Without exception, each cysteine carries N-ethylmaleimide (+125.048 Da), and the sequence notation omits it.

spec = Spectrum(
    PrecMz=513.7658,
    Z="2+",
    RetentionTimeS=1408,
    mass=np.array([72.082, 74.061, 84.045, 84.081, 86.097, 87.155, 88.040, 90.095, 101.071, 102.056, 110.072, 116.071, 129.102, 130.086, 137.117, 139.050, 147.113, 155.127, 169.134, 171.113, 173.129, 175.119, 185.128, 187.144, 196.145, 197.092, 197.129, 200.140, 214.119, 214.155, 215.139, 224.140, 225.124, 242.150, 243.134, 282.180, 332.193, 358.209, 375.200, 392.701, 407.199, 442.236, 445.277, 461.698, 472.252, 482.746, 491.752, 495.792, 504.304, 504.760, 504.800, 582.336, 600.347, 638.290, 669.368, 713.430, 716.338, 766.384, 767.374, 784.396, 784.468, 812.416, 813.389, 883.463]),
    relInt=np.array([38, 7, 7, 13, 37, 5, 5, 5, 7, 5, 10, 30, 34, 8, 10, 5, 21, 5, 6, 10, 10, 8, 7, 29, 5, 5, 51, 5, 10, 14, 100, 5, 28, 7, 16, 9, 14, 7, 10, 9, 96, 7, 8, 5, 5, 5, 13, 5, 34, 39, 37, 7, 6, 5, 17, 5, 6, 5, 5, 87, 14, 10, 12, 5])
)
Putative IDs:
1. (+42.01)-TVDSHLGQK [0.75]
2. other [0.25]
Neutral mass: 1025.517 Da
Assignments:
* 215.139 = a2
* 784.396 = y7
* 504.760 = precursor-H2O²⁺
* 72.082 = imm. V
* 86.097 = imm. L/I
* 129.102 = y1-H2O
* 116.071 = a1
* 225.124 = b2-H2O
* 147.113 = y1
* 669.368 = y6
* 243.134 = b2
* 332.193 = y3
* 84.081 = imm. K-NH3
* 110.072 = imm. H
* 171.113 = int. LG
* 392.701 = y7²⁺
* 130.086 = y1-NH3
* 445.277 = y4
* 84.045 = imm. Q-NH3
* 582.336 = y5
* 442.236 = y8²⁺
* 101.071 = imm. Q
* 74.061 = imm. T
* 883.463 = y8
* 88.040 = imm. D
* 767.374 = y7-NH3
* 766.384 = y7-H2O

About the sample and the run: The sample material stems from Drosophila melanogaster. The proteins underwent trypsin digestion. MS/MS on Q Exactive Plus, fragmentation by HCD.